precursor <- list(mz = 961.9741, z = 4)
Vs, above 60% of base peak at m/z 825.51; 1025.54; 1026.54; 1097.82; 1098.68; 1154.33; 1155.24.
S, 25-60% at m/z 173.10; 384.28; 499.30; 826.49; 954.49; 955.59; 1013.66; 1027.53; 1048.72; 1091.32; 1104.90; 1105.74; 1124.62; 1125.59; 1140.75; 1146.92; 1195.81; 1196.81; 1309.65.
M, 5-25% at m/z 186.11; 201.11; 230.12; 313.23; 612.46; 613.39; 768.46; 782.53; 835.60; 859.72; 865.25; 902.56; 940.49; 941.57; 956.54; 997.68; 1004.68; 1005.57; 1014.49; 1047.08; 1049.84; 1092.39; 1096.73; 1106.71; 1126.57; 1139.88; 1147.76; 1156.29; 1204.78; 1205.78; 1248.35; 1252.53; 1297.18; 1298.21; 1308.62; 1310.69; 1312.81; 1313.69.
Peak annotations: -
Candidate: unassigned
Precursor neutral mass: 3843.867 Da

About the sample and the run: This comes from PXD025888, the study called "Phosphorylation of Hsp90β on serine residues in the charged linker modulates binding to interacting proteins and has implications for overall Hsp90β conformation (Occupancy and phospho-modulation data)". Source organism: Homo sapiens. The mass spectrometer used for acquisition was Orbitrap Fusion. Fragment tolerance: 0.5 m/z.